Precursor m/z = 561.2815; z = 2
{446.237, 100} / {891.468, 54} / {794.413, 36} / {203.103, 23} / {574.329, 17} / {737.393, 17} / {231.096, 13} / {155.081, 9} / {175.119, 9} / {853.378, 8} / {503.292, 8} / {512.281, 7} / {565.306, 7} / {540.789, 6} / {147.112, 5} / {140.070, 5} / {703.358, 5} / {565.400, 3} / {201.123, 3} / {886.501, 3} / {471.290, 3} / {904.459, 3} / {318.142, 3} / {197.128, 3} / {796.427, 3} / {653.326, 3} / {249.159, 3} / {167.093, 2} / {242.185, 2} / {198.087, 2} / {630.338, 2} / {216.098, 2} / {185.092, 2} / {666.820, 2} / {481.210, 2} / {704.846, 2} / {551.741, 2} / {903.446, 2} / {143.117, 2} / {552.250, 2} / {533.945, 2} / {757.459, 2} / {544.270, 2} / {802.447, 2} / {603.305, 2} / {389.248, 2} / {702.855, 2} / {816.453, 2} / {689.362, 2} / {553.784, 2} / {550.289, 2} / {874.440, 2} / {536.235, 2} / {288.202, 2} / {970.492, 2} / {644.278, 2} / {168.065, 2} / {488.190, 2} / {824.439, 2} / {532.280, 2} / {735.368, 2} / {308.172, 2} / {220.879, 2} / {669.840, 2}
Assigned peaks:
  175.119 y1+ +R
  288.202 y2+ +L
  389.248 y3+ +T
  503.292 y4+ +N
  574.329 y5+ +A
  737.393 y6+ +Y
  794.413 y7+ +G
  891.468 y8+ +P
  446.237 y8++
  231.096 b2+ +TQ[Deamidated]
  874.440 y8-NH3+
  203.103 a2+
  155.081 internal PG
  198.087 internal NT-H2O
  216.098 internal NT
  318.142 internal PGY
Match: TQ[Deamidated]PGYANTLR, 99%
Bonds covered: 8 of 9
Protein's organism: Homo sapiens
Order not fixed by the main ion series: T1-Q2

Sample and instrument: Source organism: Homo sapiens. Ion dissociation was performed by HCD.